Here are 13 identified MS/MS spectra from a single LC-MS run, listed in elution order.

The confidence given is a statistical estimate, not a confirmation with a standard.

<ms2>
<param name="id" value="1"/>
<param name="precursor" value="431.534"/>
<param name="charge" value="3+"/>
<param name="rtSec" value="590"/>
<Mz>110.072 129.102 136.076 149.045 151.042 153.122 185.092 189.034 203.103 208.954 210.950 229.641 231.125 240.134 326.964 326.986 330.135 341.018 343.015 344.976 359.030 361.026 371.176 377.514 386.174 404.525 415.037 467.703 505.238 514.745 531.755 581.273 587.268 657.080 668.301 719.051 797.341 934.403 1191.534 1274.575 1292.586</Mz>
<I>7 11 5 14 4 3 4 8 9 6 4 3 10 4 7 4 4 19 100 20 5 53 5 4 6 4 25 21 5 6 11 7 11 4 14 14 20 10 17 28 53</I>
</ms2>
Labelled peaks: 581.273 is y4+, 668.301 is y5+, 797.341 is y6+, 934.403 is y7+, 467.703 is y7++, 531.755 is y8++, 1191.534 is y9+, 587.268 is y9-H2O++, 203.103 is a2+, 1292.586 is p+, 110.072 is immonium H, 136.076 is immonium Y
Best hit: TEKHESQRDY
ID confidence: 99%
Close rivals: none in contention
Cleavages seen: 6 of 9
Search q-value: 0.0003

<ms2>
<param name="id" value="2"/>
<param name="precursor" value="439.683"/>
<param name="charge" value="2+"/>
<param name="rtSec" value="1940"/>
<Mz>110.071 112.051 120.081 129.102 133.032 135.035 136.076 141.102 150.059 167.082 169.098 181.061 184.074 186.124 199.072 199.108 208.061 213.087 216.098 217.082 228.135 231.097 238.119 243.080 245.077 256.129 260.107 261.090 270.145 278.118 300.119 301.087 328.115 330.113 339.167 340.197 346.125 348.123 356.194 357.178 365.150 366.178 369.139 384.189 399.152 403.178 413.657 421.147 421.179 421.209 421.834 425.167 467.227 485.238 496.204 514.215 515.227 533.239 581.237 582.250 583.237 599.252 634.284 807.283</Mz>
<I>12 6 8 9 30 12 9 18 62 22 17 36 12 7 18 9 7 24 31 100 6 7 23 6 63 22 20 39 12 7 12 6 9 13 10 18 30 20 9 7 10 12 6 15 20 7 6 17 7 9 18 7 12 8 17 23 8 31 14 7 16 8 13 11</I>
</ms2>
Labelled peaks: 150.059 is y1+, 278.118 is y2+, 365.150 is y3+, 533.239 is y5+, 634.284 is y6+, 245.077 is b2+, 346.125 is b3+, 514.215 is b5+, 260.107 is y2-H2O+, 261.090 is y2-NH3+, 348.123 is y3-NH3+, 515.227 is y5-H2O+, 328.115 is b3-H2O+, 425.167 is b4-H2O+, 496.204 is b5-H2O+, 583.237 is b6-H2O+, 217.082 is a2+, 141.102 is PA-CO internal, 169.098 is PA internal, 199.108 is TP internal, 213.087 is ET-H2O internal, 216.098 is SQ internal, 231.097 is ET internal, 238.119 is PAS-H2O internal, 256.129 is PAS internal, 270.145 is TPA internal, 357.178 is TPAS internal, 384.189 is PASQ internal
Best hit: DETPASQM
ID confidence: 99%
Close rivals: none in contention
Cleavages seen: 5 of 7
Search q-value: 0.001
Source protein: Splicing factor 3B subunit 1 (SF3B1, O75533)

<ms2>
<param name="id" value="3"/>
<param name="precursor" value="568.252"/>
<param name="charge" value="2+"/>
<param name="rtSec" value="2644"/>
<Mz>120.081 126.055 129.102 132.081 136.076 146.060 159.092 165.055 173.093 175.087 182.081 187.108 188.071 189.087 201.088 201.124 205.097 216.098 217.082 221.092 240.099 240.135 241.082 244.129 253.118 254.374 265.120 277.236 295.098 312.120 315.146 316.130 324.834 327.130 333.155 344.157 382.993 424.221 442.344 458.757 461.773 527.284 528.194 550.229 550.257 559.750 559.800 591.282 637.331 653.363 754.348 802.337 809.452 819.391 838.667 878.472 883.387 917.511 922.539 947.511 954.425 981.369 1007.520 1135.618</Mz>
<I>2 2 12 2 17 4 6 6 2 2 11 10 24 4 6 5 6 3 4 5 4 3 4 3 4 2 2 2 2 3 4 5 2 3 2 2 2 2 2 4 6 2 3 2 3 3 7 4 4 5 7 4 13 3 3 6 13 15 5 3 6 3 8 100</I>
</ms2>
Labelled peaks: 182.081 is y1+, 253.118 is y2+, 591.282 is b5+, 754.348 is b6+, 883.387 is b7+, 954.425 is b8+, 240.135 is b2-H2O+, 527.284 is b5-CH4SO+, 819.391 is b7-CH4SO+, 136.076 is immonium Y
Best hit: KEM[Oxidation]SVYEAY
ID confidence: 85%
Close rivals: none in contention
Cleavages seen: 4 of 8
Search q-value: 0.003
Source protein: Plectin (PLEC, Q15149)

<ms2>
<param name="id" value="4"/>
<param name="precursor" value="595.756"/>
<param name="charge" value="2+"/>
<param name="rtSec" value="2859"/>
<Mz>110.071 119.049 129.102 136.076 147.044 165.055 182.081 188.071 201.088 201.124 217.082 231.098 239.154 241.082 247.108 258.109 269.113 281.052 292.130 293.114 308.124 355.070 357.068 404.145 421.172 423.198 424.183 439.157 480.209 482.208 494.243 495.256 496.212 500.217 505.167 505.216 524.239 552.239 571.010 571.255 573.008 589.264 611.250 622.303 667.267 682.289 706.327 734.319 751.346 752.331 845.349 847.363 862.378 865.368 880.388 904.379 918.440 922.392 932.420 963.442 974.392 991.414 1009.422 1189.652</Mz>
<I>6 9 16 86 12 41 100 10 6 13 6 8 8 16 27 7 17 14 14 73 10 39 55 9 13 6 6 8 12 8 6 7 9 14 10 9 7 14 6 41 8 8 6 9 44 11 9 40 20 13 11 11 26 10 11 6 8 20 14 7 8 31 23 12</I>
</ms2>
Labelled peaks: 182.081 is y1+, 269.113 is y2+, 524.239 is y5+, 439.157 is b4+, 552.239 is b5+, 667.267 is b6+, 865.368 is b8+, 922.392 is b9+, 1009.422 is b10+, 505.216 is b10++, 308.124 is y3-H2O+, 847.363 is b8-H2O+, 424.183 is b8-H2O++, 904.379 is b9-H2O+, 991.414 is b10-H2O+, 496.212 is b10-H2O++, 217.082 is a2+, 423.198 is HGID internal, 110.071 is immonium H, 136.076 is immonium Y
Best hit: DEHGIDPTGSY
ID confidence: 90%
Close rivals: none in contention
Cleavages seen: 6 of 10
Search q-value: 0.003

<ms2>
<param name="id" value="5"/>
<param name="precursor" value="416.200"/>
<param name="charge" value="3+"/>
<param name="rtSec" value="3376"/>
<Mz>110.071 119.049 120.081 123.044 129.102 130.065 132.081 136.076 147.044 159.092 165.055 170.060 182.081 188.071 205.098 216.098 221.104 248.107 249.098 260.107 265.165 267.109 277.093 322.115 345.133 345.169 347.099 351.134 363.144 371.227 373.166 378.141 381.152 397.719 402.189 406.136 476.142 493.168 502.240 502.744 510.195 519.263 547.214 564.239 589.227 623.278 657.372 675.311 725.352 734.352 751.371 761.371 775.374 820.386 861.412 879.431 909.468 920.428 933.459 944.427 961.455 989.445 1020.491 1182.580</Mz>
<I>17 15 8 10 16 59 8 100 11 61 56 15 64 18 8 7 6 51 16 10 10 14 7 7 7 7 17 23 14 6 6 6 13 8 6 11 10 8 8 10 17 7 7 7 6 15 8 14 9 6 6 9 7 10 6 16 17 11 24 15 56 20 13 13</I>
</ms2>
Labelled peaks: 182.081 is y1+, 381.152 is b3+, 510.195 is b4+, 623.278 is b5+, 751.371 is b6+, 879.431 is b7+, 363.144 is b3-H2O+, 493.168 is b4-NH3+, 734.352 is b6-NH3+, 216.098 is a2+, 371.227 is ELK internal, 110.071 is immonium H, 136.076 is immonium Y, 159.092 is immonium W
Best hit: NEHELKQWY
ID confidence: 99%
Close rivals: none in contention
Cleavages seen: 6 of 8
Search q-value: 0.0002
Source protein: Visinin-like protein 1 (VSNL1, P62760)

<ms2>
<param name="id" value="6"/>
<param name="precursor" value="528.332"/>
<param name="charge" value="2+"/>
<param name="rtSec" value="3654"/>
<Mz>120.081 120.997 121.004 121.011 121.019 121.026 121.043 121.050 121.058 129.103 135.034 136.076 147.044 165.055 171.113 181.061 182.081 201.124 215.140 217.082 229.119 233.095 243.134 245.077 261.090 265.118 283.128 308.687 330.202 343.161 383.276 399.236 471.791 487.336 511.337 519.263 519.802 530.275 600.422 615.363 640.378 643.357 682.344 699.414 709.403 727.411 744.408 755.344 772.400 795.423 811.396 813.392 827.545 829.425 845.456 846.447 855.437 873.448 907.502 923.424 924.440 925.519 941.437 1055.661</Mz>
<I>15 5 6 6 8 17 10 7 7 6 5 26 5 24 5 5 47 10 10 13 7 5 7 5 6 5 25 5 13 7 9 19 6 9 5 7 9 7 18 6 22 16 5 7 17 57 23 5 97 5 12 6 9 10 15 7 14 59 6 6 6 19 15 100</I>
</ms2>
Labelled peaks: 487.336 is y4+, 600.422 is y5+, 827.545 is y7+, 229.119 is b2+, 343.161 is b3+, 640.378 is b6+, 201.124 is a2+, 1055.661 is p+
Best hit: VENILAKRL
ID confidence: 90%
Close rivals: none in contention
Cleavages seen: 5 of 8
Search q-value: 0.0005
Source protein: Phosphatidylinositol 3,4,5-trisphosphate-dependent Rac exchanger 1 protein (PREX1, Q8TCU6)
Probably mixed in: IERPFETY (2+), giving 182.081 is y1+, 243.134 is b2+, 283.128 is y2+, 399.236 is b3+, 643.357 is b5+, 772.400 is b6+, 873.448 is b7+, 941.437 is y7+

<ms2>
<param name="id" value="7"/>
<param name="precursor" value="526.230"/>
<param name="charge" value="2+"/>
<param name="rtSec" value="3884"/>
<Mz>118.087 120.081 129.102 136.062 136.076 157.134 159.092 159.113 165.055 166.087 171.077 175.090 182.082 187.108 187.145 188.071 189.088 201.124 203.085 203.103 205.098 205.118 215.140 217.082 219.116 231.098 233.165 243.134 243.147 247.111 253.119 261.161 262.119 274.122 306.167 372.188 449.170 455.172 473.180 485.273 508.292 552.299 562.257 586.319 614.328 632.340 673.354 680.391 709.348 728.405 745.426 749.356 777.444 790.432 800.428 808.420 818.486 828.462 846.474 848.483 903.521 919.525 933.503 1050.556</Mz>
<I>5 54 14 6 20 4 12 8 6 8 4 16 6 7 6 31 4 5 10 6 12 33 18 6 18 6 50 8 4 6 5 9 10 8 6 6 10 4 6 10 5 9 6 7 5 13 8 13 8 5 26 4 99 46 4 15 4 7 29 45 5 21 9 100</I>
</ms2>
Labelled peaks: 205.098 is y1+, 262.119 is y2+, 247.111 is b2+, 449.170 is b4+, 562.257 is b5+, 473.180 is y4-NH3+, 219.116 is a2+, 159.092 is immonium W
Best hit: M[Oxidation]VSDINNGW
ID confidence: 90%
Close rivals: none in contention
Cleavages seen: 5 of 8
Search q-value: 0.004
Source protein: Alpha-actinin-4 (ACTN4, O43707)
Probably mixed in: FLNKEITSV (2+), giving 118.087 is y1+, 205.118 is y2+, 261.161 is b2+, 306.167 is y3+, 632.340 is b5+, 745.426 is b6+, 790.432 is y7+, 846.474 is b7+, 903.521 is y8+, 933.503 is b8+

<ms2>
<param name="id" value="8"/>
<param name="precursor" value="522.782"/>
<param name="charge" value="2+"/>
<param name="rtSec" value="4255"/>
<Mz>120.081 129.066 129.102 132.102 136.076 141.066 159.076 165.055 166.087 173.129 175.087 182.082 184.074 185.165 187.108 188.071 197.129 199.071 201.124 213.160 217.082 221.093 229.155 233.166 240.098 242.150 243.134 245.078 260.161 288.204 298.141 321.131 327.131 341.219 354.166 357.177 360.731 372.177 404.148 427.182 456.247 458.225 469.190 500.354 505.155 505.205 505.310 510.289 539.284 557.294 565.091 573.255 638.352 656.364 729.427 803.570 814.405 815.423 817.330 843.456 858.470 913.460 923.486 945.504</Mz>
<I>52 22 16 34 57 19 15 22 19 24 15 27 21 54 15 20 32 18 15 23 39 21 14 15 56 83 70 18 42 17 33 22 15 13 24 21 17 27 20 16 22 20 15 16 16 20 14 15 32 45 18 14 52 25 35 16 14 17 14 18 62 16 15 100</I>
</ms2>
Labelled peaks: 132.102 is y1+, 260.161 is y2+, 213.160 is b2+, 341.219 is b3+, 456.247 is b4+, 557.294 is b5+, 656.364 is b6+, 913.460 is b8+, 242.150 is y2-H2O+, 243.134 is y2-NH3+, 372.177 is y3-NH3+, 814.405 is y7-H2O+, 539.284 is b5-H2O+, 638.352 is b6-H2O+, 185.165 is a2+, 357.177 is LQD internal, 458.225 is LQDT internal
Best hit: VLQDTVEQL
ID confidence: 99%
Close rivals: none in contention
Cleavages seen: 7 of 8
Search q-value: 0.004
Source protein: Methionine--tRNA ligase, cytoplasmic (MARS1, P56192)

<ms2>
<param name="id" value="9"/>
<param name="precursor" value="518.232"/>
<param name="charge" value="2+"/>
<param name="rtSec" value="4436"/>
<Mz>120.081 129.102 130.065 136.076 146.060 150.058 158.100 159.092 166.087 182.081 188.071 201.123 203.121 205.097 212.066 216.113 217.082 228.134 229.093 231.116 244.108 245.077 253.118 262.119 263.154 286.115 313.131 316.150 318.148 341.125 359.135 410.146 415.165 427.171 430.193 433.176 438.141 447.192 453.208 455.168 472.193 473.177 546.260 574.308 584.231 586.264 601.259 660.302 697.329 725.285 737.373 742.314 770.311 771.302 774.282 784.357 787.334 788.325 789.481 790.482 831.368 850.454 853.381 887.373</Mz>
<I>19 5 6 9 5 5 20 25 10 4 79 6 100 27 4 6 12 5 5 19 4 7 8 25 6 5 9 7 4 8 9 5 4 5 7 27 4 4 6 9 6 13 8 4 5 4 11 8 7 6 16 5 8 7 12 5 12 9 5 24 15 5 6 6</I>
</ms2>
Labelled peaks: 205.097 is y1+, 262.119 is y2+, 231.116 is b2+, 318.148 is b3+, 433.176 is b4+, 546.260 is b5+, 660.302 is b6+, 831.368 is b8+, 244.108 is y2-H2O+, 359.135 is y3-NH3+, 472.193 is y4-H2O+, 473.177 is y4-NH3+, 586.264 is y5-NH3+, 787.334 is y7-H2O+, 788.325 is y7-NH3+, 415.165 is b4-H2O+, 203.121 is a2+, 228.134 is IN internal, 229.093 is NN internal, 286.115 is NNG internal, 316.150 is SDI internal, 430.193 is SDIN internal, 159.092 is immonium W
Best hit: MVSDINNGW
ID confidence: 99%
Close rivals: none in contention
Cleavages seen: 7 of 8
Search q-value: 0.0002
Source protein: Alpha-actinin-4 (ACTN4, O43707)

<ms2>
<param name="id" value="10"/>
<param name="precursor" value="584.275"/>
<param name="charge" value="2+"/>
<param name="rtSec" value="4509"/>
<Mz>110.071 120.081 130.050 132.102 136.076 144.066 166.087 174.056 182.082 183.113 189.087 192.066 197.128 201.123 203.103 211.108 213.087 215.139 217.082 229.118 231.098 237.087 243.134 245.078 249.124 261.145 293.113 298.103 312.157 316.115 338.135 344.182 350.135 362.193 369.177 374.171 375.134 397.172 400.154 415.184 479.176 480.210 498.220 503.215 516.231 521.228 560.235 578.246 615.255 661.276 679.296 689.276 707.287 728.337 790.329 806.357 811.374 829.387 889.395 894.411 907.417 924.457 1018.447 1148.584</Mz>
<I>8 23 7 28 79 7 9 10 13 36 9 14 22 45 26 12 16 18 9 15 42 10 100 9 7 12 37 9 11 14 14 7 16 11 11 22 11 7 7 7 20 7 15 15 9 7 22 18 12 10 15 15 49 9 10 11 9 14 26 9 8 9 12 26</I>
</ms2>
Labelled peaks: 132.102 is y1+, 261.145 is y2+, 362.193 is y3+, 229.118 is b2+, 521.228 is b4+, 578.246 is b5+, 707.287 is b6+, 806.357 is b7+, 243.134 is y2-H2O+, 344.182 is y3-H2O+, 211.108 is b2-H2O+, 374.171 is b3-H2O+, 503.215 is b4-H2O+, 560.235 is b5-H2O+, 689.276 is b6-H2O+, 889.395 is b8-H2O+, 201.123 is a2+, 679.296 is a6+, 203.103 is TE-CO internal, 213.087 is TE-H2O internal, 231.098 is TE internal, 293.113 is YE internal, 298.103 is EGE-H2O internal, 316.115 is EGE internal, 350.135 is YEG internal, 415.184 is EGEV internal, 479.176 is YEGE internal, 136.076 is immonium Y
Best hit: EVYEGEVTEL
ID confidence: 99%
Close rivals: none in contention
Cleavages seen: 7 of 9
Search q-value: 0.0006
Source protein: RuvB-like 1 (RUVBL1, Q9Y265)

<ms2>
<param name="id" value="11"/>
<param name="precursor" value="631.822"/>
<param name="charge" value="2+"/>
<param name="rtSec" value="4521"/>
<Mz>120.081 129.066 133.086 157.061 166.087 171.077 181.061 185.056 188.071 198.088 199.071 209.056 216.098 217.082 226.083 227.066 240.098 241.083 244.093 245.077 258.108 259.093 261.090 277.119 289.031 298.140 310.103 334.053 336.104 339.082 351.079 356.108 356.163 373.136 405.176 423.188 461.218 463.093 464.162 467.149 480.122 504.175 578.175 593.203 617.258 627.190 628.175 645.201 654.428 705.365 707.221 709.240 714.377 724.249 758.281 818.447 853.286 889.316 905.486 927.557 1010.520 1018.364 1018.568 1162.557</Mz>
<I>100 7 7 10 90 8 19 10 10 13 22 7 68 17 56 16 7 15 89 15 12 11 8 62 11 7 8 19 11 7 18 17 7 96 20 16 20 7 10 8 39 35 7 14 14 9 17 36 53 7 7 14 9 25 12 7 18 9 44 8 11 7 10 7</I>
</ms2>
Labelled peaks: 166.087 is y1+, 705.365 is y6+, 818.447 is y7+, 905.486 is y8+, 1018.568 is y9+, 245.077 is b2+, 714.377 is b6+, 1010.520 is b9+, 227.066 is b2-H2O+, 217.082 is a2+, 120.081 is immonium F
Best hit: DEISLRPAQSF
ID confidence: 99%
Close rivals: none in contention
Cleavages seen: 7 of 10
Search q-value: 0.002
Source protein: Eukaryotic translation initiation factor 4 gamma 2 (EIF4G2, P78344)

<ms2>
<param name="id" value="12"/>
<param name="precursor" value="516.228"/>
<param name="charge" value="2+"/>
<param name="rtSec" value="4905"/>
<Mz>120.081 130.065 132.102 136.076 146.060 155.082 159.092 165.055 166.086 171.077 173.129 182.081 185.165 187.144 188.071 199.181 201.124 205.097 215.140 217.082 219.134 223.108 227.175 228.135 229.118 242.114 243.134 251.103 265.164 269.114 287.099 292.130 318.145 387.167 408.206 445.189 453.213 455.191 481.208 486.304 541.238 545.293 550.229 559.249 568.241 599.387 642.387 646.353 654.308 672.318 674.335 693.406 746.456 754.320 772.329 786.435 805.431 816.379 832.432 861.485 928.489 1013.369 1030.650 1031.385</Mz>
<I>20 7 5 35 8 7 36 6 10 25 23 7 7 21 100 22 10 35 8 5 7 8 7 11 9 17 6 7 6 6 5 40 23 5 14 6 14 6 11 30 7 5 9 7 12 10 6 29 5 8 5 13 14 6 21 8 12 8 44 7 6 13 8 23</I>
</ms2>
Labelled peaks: 205.097 is y1+, 292.130 is y2+, 455.191 is y3+, 772.329 is y6+, 754.320 is y6-H2O+, 171.077 is b2-H2O+, 242.114 is b3-H2O+, 559.249 is b6-H2O+, 318.145 is PGY internal, 481.208 is PGYY internal, 568.241 is PGYYS internal, 136.076 is immonium Y, 159.092 is immonium W
Best hit: STAPGYYSW
ID confidence: 99%
Close rivals: none in contention
Cleavages seen: 4 of 8
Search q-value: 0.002
Source protein: Caspase-3 (CASP3, P42574)

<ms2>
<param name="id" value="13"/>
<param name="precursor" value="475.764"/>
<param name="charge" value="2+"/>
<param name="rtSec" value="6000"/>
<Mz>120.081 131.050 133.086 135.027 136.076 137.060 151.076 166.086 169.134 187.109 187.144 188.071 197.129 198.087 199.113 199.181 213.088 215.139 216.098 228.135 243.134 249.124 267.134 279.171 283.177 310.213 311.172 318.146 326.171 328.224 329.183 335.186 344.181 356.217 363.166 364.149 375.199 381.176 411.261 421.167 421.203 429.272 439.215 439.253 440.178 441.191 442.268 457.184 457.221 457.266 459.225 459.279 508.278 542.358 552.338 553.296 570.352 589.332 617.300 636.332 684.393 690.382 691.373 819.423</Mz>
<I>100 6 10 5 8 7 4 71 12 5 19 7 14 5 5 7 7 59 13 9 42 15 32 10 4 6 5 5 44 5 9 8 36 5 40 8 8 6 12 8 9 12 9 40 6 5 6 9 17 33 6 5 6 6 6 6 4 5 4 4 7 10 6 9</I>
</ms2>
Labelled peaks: 166.086 is y1+, 267.134 is y2+, 381.176 is y3+, 243.134 is b2+, 344.181 is b3+, 457.266 is b4+, 570.352 is b5+, 684.393 is b6+, 249.124 is y2-H2O+, 363.166 is y3-H2O+, 364.149 is y3-NH3+, 589.332 is y5-H2O+, 690.382 is y6-H2O+, 691.373 is y6-NH3+, 819.423 is y7-H2O+, 326.171 is b3-H2O+, 439.253 is b4-H2O+, 552.338 is b5-H2O+, 215.139 is a2+, 429.272 is a4+, 542.358 is a5+, 198.087 is NT-H2O internal, 216.098 is NT internal, 228.135 is IN internal, 310.213 is TII-H2O internal, 311.172 is INT-H2O internal, 328.224 is TII internal, 329.183 is INT internal, 442.268 is TIIN internal, 120.081 is immonium F
Best hit: IETIINTF
ID confidence: 99%
Close rivals: none in contention
Cleavages seen: 6 of 7
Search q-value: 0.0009
Source protein: Protein S100-A9 (S100A9, P06702)

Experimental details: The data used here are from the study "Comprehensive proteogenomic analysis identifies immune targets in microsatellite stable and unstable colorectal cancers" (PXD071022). The sample is from Homo sapiens. Sample conditions: material: primary tumor tissue (large intestine); clinical group: colorectal adenocarcinoma; extract: HLA class I peptides (W6/32 immunoprecipitation). Sample preparation did not include digestion with a protease. What were the spectra measured on? Orbitrap Ascend.